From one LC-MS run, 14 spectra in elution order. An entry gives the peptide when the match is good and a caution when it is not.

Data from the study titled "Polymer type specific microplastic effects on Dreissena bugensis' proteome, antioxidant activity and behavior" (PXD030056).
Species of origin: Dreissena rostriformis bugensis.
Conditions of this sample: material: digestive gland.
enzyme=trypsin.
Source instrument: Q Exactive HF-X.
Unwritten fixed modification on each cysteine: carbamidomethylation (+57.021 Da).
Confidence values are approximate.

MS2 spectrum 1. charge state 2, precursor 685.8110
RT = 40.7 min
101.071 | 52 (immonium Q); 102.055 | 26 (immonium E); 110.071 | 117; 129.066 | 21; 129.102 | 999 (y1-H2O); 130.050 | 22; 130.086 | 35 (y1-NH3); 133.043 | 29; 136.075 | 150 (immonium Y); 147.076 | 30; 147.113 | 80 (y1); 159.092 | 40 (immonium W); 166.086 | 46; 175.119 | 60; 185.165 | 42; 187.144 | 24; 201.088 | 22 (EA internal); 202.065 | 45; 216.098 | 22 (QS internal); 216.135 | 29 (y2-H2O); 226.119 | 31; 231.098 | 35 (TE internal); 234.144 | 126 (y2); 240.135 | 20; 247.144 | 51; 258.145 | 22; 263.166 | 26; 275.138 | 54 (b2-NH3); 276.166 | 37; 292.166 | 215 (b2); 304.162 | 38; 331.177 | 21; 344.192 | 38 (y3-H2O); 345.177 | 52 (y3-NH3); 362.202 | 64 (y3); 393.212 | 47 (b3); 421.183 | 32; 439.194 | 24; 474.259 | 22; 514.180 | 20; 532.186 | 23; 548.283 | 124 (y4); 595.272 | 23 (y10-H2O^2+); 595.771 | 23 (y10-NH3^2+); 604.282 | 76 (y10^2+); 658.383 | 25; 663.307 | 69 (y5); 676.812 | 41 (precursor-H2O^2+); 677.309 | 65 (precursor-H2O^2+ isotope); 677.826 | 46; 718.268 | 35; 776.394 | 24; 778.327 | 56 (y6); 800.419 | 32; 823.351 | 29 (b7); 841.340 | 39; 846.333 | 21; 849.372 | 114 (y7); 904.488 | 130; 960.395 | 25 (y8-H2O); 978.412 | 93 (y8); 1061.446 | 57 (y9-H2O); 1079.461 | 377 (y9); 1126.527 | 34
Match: YKTEADDWQSK (confidence 99%)

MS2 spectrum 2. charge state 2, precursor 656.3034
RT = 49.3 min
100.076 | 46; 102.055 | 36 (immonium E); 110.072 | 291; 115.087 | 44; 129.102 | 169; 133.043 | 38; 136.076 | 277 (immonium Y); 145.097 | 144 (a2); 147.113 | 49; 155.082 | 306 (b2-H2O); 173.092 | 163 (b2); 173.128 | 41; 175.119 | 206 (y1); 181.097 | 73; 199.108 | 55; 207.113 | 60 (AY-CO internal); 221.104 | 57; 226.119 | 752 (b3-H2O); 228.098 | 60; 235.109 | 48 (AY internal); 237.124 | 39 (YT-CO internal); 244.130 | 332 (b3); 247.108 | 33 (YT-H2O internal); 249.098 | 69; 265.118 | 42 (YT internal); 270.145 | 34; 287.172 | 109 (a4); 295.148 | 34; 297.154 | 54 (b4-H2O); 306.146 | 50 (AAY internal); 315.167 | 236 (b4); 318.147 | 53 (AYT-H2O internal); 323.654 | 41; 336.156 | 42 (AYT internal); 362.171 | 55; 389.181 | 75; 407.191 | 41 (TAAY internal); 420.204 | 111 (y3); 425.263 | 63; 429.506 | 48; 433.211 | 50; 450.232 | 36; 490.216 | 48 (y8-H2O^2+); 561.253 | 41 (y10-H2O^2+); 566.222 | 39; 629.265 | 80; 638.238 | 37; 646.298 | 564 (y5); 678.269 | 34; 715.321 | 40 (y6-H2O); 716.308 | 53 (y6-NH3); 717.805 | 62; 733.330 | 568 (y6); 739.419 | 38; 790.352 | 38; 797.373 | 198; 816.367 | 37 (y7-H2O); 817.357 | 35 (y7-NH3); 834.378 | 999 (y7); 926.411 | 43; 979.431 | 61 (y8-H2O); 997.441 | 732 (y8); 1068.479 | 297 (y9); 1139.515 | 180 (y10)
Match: ATAAYTSPEMNR (confidence 99%)

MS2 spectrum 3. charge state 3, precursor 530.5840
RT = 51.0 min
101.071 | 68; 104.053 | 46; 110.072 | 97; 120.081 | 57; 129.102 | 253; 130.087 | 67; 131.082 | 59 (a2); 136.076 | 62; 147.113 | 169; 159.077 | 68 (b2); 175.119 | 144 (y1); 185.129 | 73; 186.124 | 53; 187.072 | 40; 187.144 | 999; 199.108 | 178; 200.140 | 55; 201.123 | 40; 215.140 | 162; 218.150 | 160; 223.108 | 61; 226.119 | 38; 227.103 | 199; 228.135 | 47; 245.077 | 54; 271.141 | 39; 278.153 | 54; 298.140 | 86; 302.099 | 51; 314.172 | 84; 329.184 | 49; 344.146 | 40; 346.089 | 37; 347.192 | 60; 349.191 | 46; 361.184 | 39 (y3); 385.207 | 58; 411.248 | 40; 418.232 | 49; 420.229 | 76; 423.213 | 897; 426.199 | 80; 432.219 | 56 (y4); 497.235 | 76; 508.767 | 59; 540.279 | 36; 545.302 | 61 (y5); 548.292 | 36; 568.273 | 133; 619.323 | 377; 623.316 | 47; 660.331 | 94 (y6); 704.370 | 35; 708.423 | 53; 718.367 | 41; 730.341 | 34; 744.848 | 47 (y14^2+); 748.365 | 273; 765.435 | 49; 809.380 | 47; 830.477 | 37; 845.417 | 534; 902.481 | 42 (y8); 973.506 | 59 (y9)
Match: TGDDDLANKDLAGER (confidence 90%)

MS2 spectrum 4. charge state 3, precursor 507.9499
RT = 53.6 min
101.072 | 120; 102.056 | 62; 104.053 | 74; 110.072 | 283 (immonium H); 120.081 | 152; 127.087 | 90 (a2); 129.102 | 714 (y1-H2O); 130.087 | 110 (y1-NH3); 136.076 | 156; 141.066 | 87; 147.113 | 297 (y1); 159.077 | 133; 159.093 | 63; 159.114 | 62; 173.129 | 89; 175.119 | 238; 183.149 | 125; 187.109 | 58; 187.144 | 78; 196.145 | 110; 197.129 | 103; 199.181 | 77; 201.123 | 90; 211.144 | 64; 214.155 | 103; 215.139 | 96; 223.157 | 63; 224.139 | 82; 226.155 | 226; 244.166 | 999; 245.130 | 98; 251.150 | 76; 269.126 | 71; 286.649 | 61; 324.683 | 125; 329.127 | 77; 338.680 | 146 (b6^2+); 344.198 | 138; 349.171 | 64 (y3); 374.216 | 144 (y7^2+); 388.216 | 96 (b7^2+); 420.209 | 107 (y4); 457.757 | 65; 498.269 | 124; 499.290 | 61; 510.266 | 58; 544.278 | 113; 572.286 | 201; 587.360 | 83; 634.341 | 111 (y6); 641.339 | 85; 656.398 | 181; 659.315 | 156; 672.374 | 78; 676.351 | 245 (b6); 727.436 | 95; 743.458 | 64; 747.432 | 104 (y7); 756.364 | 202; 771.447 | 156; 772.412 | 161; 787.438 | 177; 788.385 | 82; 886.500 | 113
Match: GPIRDHVITIASDK (confidence 90%)
Likely also present: KVEAPFVPK (2+), giving y2 244.166; y5 587.360; b6 672.374; y7 787.438; y8 886.500

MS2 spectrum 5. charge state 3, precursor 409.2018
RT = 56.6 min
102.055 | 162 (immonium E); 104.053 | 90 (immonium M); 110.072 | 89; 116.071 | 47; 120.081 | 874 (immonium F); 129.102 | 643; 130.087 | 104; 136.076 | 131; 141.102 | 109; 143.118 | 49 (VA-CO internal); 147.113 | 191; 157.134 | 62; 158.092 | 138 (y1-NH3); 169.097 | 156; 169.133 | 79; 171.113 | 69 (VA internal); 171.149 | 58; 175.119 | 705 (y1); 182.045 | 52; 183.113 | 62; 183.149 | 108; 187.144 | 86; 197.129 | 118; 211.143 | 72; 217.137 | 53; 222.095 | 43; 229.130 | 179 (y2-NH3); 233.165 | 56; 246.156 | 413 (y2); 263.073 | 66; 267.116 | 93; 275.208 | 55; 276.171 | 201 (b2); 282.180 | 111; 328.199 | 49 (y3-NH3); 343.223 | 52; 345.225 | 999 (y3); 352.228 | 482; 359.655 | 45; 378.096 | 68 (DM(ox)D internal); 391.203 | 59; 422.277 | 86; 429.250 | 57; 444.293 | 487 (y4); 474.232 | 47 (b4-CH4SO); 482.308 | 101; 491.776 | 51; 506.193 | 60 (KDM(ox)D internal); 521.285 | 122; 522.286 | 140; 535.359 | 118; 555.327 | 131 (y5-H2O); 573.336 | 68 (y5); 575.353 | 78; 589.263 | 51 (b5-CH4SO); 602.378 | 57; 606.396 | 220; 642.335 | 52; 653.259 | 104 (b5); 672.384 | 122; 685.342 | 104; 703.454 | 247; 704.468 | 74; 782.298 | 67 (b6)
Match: FKDM(ox)DEVVAR (confidence 98%)

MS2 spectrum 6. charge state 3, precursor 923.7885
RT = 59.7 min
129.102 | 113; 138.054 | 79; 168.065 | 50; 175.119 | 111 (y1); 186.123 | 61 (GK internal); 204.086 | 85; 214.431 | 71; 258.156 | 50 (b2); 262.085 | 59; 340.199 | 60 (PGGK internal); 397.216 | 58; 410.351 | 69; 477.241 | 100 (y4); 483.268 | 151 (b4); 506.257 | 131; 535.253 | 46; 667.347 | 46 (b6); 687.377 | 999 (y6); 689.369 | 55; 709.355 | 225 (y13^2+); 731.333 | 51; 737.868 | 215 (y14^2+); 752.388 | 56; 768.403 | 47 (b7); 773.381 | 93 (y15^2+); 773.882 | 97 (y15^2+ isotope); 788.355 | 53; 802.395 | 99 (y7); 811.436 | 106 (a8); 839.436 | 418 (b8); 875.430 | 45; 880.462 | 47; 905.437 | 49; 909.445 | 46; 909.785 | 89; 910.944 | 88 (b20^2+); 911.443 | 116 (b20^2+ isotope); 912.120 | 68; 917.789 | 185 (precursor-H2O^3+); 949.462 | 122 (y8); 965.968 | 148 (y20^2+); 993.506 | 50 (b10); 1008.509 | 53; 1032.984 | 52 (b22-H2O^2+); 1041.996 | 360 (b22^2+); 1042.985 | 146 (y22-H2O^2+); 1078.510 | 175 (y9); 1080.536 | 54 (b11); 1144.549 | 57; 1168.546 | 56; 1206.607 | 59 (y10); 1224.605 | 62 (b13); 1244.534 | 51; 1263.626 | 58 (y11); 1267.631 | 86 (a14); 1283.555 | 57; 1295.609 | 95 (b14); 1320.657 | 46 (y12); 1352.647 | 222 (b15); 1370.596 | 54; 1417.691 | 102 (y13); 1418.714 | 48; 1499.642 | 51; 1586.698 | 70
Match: RTPQPSTAPGSGSAGPGGKEFDPLSSQR (confidence 99%)

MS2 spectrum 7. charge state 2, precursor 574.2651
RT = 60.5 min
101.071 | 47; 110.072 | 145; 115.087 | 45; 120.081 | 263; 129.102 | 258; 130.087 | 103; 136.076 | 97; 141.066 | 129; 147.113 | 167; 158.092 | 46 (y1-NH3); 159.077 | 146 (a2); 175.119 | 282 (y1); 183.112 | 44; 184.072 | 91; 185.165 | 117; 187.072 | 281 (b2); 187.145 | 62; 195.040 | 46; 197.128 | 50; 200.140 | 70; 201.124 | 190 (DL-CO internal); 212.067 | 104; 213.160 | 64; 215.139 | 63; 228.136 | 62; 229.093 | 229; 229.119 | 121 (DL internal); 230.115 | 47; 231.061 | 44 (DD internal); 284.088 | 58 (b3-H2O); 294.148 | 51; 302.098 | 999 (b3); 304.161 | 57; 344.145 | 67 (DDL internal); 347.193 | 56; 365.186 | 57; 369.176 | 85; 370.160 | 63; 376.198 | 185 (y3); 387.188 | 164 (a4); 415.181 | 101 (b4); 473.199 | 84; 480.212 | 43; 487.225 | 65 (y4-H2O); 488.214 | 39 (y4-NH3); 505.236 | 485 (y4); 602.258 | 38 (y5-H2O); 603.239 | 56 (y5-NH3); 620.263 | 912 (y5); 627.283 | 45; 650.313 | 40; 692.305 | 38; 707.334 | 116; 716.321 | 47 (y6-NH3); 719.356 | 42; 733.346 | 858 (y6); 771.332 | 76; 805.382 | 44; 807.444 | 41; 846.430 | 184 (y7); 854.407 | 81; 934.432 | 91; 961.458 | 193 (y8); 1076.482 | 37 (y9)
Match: ADDLLDESNR (confidence 99%)

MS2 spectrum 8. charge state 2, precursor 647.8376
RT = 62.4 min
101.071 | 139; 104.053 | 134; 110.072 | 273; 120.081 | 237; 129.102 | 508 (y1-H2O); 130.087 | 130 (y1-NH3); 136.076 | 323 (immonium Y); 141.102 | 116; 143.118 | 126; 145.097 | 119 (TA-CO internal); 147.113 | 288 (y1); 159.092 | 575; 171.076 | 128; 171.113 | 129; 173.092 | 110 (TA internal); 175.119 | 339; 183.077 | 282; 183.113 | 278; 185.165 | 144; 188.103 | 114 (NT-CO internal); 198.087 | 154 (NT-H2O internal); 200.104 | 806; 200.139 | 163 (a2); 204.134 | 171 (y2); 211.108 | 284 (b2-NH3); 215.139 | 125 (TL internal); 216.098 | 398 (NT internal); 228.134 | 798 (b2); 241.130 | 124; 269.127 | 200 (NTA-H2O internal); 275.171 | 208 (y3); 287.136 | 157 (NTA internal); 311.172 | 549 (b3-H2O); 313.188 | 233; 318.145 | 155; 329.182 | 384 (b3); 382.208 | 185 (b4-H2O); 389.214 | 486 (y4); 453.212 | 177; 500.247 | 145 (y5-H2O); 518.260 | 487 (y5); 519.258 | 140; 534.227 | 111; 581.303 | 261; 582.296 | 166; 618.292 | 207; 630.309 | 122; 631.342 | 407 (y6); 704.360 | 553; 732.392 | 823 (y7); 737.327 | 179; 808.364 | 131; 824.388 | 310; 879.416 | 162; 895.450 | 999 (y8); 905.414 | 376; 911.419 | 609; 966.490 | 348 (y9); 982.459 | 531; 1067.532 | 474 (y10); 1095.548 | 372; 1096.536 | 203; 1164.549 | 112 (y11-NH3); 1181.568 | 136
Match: INTAYTLENAGK (confidence 99%)

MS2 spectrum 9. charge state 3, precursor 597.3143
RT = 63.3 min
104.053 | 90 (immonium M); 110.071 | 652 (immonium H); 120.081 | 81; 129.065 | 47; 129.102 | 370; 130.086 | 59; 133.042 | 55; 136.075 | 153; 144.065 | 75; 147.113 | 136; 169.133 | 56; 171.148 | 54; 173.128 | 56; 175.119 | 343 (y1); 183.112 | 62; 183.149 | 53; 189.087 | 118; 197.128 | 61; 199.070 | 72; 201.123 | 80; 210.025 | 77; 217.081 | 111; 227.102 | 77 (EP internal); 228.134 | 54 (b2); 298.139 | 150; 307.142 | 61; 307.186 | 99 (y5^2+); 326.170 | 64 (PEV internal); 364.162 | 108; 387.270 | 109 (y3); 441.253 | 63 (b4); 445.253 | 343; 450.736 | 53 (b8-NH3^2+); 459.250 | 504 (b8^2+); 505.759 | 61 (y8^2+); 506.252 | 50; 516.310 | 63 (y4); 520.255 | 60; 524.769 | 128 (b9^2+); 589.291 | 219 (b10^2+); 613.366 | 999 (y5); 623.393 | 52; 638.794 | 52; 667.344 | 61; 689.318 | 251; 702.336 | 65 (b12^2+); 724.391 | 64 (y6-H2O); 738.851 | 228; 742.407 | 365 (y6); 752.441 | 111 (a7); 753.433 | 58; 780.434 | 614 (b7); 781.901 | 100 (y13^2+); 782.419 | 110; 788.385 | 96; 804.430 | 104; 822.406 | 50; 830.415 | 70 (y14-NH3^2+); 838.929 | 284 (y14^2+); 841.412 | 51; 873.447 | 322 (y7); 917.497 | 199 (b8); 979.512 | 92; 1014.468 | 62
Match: INGRPIEHMEPEVLR (confidence 99%)

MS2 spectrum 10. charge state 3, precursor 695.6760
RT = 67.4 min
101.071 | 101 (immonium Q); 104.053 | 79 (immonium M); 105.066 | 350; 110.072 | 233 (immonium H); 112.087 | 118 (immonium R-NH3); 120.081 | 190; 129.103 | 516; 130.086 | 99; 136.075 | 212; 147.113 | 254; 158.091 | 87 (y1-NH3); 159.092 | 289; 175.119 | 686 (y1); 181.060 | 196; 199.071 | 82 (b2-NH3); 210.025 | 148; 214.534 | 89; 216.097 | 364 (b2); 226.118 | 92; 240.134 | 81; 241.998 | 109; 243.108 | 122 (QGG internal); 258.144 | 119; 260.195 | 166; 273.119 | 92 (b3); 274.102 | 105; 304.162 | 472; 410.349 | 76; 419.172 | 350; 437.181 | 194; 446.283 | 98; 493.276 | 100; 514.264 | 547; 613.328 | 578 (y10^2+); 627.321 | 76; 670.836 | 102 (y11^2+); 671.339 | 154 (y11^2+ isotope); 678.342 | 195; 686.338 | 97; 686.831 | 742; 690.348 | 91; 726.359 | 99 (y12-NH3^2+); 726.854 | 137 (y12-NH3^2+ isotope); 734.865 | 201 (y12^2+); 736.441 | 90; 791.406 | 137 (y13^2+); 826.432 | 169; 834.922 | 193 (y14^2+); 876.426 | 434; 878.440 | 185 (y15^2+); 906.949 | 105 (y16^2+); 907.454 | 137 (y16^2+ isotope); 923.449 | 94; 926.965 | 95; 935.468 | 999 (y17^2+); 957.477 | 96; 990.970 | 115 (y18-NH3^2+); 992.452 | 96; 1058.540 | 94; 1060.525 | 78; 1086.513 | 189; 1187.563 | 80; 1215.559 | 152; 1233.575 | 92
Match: SQGGSSIQDGEVELMVHRR (confidence 99%)
Likely also present: RIEDLGAAMEER (2+), giving y2 304.162; y8 876.426; b9 957.477; b10 1086.513; b11 1215.559; y11 1233.575

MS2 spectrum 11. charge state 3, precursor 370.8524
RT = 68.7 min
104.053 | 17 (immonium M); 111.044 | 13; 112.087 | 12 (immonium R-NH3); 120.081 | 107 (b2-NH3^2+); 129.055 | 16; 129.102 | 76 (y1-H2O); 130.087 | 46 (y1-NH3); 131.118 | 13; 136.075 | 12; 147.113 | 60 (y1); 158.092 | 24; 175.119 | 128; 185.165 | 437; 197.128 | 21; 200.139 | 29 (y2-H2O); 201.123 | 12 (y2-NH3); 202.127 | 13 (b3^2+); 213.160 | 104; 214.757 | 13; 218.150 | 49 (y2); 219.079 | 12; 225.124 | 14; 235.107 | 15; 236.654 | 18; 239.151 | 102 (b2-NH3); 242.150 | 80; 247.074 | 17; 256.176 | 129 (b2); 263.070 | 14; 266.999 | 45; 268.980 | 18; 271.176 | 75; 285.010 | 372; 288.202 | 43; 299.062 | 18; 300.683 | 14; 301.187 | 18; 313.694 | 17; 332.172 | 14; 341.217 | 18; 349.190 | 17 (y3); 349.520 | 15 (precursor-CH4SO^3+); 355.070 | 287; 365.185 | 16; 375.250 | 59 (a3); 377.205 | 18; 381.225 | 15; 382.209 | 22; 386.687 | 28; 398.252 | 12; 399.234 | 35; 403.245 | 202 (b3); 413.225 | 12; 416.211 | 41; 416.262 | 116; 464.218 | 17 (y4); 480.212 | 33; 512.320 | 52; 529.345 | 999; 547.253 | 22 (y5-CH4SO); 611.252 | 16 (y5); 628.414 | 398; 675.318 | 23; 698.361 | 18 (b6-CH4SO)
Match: VRFPM(ox)DMAK (confidence 80%) / VRFPMDM(ox)AK (confidence 15%)

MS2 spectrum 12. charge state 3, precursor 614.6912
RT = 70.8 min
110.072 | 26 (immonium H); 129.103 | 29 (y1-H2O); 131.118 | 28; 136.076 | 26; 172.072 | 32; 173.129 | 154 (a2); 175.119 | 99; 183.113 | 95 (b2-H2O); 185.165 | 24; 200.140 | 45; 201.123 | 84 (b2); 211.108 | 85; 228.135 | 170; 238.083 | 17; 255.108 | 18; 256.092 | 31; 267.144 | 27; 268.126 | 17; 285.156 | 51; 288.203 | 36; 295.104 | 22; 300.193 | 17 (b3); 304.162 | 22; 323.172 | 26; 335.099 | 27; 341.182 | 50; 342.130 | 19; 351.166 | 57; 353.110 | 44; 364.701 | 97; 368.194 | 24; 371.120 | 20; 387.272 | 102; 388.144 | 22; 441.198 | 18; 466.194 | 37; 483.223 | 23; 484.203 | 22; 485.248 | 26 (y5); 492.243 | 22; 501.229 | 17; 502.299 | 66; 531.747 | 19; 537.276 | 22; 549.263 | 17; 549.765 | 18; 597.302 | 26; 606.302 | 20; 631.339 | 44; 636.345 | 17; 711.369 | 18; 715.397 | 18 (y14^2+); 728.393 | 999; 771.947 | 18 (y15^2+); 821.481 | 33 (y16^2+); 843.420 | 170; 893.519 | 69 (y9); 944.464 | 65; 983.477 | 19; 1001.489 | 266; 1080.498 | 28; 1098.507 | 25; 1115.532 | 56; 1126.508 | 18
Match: TVVITQGHLPVIVSHGGK (confidence 90%)
Likely also present: LNGTDPEDVIR (2+), giving y1 175.119; b2 228.135; b3 285.156; y2 288.203; y3 387.272; b5 501.229; y4 502.299; y5 631.339; y6 728.393; y7 843.420; y9 1001.489; y10 1115.532

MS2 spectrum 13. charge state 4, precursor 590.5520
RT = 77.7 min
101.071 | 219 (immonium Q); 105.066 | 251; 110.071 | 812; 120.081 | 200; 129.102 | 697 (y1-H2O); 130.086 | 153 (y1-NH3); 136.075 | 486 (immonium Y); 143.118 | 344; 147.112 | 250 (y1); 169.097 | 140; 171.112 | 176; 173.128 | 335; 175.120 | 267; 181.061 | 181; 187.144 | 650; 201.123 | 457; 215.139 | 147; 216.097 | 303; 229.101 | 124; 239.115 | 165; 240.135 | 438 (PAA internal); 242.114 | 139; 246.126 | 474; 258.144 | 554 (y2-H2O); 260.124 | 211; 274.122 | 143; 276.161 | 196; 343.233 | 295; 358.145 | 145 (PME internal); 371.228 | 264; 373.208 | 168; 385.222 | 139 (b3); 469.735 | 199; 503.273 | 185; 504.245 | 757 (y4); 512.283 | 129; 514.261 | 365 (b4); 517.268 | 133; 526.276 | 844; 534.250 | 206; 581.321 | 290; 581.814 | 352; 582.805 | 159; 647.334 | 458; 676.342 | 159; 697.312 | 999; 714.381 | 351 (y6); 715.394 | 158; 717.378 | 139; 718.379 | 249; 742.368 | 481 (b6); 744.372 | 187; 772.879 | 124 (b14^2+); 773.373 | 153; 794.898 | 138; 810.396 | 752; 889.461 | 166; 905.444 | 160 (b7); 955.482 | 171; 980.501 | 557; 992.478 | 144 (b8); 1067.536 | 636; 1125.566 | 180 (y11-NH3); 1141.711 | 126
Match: RLDEIDYSKPAAGQTPLPMEK (confidence 90%)
Likely also present: ISGLIYEETR (2+), giving y1 175.120; b2 201.123; b4 371.228; y4 534.250; y5 697.312; y6 810.396; y8 980.501; y9 1067.536

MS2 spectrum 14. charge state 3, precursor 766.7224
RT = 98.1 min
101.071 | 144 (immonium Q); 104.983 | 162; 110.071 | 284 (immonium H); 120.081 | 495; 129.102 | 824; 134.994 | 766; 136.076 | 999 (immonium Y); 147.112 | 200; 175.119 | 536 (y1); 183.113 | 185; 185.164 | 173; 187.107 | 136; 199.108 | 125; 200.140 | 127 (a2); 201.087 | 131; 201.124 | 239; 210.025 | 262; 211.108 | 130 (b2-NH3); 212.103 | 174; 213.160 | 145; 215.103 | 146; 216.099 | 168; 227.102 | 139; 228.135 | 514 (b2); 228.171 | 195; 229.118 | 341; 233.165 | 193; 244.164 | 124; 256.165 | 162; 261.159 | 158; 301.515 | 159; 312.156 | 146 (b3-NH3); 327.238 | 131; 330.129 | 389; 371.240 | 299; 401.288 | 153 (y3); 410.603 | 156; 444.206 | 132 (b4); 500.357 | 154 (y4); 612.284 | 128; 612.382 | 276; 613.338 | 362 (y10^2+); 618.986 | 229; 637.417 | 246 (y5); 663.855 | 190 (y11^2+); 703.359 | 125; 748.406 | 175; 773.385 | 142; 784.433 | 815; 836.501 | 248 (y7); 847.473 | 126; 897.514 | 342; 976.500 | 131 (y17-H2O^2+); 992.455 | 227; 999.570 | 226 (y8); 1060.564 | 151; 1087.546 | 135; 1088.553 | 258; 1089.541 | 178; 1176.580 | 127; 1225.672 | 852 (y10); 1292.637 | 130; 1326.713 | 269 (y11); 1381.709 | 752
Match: LNTDPNM(ox)GLTPEYAQHVLLR (confidence 99%)